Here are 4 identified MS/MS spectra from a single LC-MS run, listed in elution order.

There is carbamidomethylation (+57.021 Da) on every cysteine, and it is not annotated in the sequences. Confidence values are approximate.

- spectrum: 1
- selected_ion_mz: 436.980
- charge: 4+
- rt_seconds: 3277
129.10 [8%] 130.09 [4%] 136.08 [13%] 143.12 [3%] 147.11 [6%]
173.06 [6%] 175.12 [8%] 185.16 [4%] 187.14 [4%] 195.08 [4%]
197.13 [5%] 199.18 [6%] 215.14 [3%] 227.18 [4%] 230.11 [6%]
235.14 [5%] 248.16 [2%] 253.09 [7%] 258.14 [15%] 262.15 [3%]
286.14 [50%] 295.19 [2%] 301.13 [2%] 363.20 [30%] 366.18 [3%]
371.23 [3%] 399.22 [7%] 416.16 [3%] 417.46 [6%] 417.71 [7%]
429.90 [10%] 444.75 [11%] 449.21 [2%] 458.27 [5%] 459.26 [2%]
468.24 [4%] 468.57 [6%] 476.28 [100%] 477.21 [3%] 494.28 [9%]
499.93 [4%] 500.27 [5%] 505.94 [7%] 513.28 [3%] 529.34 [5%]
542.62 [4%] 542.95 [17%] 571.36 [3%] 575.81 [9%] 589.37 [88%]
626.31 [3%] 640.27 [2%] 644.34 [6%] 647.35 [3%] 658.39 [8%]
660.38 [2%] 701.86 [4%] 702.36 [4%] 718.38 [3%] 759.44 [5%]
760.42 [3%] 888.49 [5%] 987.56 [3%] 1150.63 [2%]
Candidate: TQIDHYVGIARDQTK
Assignment confidence: firm
Taxon: Mus musculus | Order taken from the database: T1-Q2, G8-A10, R11-Q13
Fragment annotation: y1 +K = 147.11 | y2 +T = 248.16 | y5 +RDQ = 647.35 | y8 +GIA = 888.49 | y8^2 = 444.75 | y9 +V = 987.56 | y9^2 = 494.28 | y10 +Y = 1150.63 | y10^2 = 575.81 | y11^2 +H = 644.34 | y11^3 = 429.90 | y12^2 +D = 701.86 | y12^3 = 468.24 | y13^3 +I = 505.94 | b2 +TQ = 230.11 | y1-H2O = 129.10 | y1-NH3 = 130.09 | b8-NH3^2 = 449.21 | Imm-Y = 136.08 | y12^3 isotope = 468.57 | y12^2 isotope = 702.36
Another precursor seems to contribute: DGLILTSR, 2+, precursor 437.75. Ions: b2 = 173.06 | y1 = 175.12 | y2 = 262.15 | b3 = 286.14 | y3 = 363.20 | b4 = 399.22 | y4 = 476.28 | y5 = 589.37

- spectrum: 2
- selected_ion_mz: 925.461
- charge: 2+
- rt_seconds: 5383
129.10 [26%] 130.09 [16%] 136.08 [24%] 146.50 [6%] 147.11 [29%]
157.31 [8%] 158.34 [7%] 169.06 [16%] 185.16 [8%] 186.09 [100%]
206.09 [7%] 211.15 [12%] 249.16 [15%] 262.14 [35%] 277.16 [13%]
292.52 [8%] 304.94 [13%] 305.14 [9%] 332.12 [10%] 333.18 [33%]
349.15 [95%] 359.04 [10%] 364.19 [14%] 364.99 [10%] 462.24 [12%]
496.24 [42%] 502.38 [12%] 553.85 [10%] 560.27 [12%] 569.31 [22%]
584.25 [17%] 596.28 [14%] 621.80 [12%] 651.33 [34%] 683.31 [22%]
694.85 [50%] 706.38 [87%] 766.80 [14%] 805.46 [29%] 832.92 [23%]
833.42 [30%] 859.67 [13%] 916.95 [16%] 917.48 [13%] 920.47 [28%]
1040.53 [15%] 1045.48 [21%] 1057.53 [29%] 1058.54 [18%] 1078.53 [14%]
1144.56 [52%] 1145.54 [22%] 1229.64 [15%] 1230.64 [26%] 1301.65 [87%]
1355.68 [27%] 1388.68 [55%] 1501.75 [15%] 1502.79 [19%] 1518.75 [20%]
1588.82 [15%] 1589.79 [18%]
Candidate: GQYISPFHDVPIYADK
Assignment confidence: firm
Taxon: Mus musculus | Order taken from the database: G1-Q2, P6-F7, P11-I12
Fragment annotation: y1 +K = 147.11 | y2 +D = 262.14 | y3 +A = 333.18 | y4 +Y = 496.24 | y6 +PI = 706.38 | y7 +V = 805.46 | y8 +D = 920.47 | y9 +H = 1057.53 | y11 +PF = 1301.65 | y11^2 = 651.33 | y12 +S = 1388.68 | y12^2 = 694.85 | y13 +I = 1501.75 | y14^2 +Y = 832.92 | b2 +GQ = 186.09 | b3 +Y = 349.15 | b4 +I = 462.24 | b9 = 1045.48 | y1-H2O = 129.10 | y1-NH3 = 130.09 | b2-NH3 = 169.06 | b3-NH3 = 332.12 | precursor-NH3^2 = 916.95 | int PI = 211.15 | int YIS = 364.19 | int PIYAD = 560.27 | int PFHDV = 596.28 | Imm-Y = 136.08 | y14^2 isotope = 833.42

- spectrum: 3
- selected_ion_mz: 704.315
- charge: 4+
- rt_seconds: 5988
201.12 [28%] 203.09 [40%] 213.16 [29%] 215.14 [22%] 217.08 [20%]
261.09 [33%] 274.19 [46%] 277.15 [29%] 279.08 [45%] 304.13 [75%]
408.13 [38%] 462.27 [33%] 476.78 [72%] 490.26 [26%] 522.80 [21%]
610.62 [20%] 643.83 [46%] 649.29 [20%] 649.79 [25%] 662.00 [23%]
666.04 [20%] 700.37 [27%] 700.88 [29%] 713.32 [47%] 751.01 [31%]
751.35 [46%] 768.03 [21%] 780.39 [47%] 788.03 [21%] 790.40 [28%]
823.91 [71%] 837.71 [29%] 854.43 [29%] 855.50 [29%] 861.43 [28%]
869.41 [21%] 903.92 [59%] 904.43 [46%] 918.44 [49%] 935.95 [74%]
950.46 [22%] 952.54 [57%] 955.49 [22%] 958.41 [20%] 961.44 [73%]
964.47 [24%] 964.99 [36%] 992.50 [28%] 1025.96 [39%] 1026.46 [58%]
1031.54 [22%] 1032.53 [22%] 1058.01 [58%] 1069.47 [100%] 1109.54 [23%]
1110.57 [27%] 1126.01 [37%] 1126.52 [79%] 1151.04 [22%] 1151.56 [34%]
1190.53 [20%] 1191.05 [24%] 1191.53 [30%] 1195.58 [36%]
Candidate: GVM[Oxidation]MELSEDCSCIQDRFHLSEVR
Assignment confidence: good
Alternatives: GVMM[Oxidation]ELSEDCSCIQDRFHLSEVR - speculative
The doubt is over which residue is modified.
Taxon: Mus musculus | Order taken from the database: G1-M3, Q14-L19, S20-E21, V22-R23
Fragment annotation, assuming the first: y2 +VR = 274.19 | y4 +SE = 490.26 | y10^2 = 643.83 | y11^2 +I = 700.37 | y12^2 +C = 780.39 | y13^2 +S = 823.91 | y14^2 +C = 903.92 | y15^2 +D = 961.44 | y16^2 +E = 1025.96 | y17^2 +S = 1069.47 | y17^3 = 713.32 | y18^2 +L = 1126.01 | y18^3 = 751.01 | y19^2 +E = 1190.53 | y20^3 +M = 837.71 | b3 +GVM[Oxidation] = 304.13 | int M[Oxidation]ME = 408.13 | y16^2 isotope = 1026.46 | y18^2 isotope = 1126.52

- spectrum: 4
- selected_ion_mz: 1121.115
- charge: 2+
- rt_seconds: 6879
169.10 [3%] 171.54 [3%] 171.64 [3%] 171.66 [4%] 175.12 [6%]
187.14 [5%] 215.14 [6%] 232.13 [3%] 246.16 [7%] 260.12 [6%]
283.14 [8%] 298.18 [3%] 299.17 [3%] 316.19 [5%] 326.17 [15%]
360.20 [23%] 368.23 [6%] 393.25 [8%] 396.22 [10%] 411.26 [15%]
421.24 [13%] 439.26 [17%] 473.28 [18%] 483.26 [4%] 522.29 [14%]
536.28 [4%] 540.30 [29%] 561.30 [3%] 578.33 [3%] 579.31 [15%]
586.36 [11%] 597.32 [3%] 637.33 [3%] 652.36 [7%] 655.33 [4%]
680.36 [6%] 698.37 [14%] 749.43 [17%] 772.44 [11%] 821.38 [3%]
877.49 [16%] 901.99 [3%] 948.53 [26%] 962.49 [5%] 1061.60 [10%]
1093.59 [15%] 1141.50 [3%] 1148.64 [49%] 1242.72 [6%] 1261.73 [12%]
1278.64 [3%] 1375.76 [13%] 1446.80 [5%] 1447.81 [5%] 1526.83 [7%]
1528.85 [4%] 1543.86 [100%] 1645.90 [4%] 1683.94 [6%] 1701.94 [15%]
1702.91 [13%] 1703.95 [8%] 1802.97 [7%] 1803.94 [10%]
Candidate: [Gln->pyro-Glu]-QITITGTPANISLAQYLINAR
Assignment confidence: firm
Taxon: Mus musculus | Order taken from the database: Q1-T3
Fragment annotation: y1 +R = 175.12 | y2 +A = 246.16 | y3 +N = 360.20 | y4 +I = 473.28 | y5 +L = 586.36 | y6 +Y = 749.43 | y7 +Q = 877.49 | y8 +A = 948.53 | y9 +L = 1061.60 | y10 +S = 1148.64 | y11 +I = 1261.73 | y12 +N = 1375.76 | y13 +A = 1446.80 | y14 +P = 1543.86 | y14^2 = 772.44 | y16 +GT = 1701.94 | y17 +T = 1802.97 | y17^2 = 901.99 | b3 +[Gln->pyro-Glu]-QIT = 326.17 | b4 +I = 439.26 | b5 +T = 540.30 | b6 +G = 597.32 | b7 +T = 698.37 | b11 = 1093.59 | y14-NH3 = 1526.83 | b4-H2O = 421.24 | b5-H2O = 522.29 | b6-H2O = 579.31 | b7-H2O = 680.36 | b10-H2O = 962.49 | a3 = 298.18 | a4 = 411.26 | int PA = 169.10 | int IT-CO = 187.14 | int IT = 215.14 | int TGT = 260.12 | int PAN = 283.14 | int ANI = 299.17 | int TIT = 316.19 | int PANI = 396.22 | int PANIS = 483.26 | y13 isotope = 1447.81

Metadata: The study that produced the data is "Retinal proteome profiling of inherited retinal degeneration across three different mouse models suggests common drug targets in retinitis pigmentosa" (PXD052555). Derived from Mus musculus. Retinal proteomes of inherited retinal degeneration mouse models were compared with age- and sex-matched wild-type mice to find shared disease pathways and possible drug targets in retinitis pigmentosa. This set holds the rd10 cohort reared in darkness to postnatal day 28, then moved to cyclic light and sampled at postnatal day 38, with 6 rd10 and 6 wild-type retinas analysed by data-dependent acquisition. Frozen retinas ground in liquid nitrogen, lysed in SDC buffer, reduced with TCEP, alkylated with chloroacetamide, digested with Lys-C and trypsin, desalted on C18; label-free DDA LC-MS/MS on Q Exactive, MaxQuant/MaxLFQ quantification. Sample conditions: material: retina; genotype: Pde6b rd10 homozygous; health: retinitis pigmentosa model; time: postnatal day 38; setting: dark rearing to postnatal day 28, then cyclic light rearing for 9 days; sex: male. The proteins were cleaved with trypsin. Acquisition details: instrument Q Exactive, fragmentation HCD.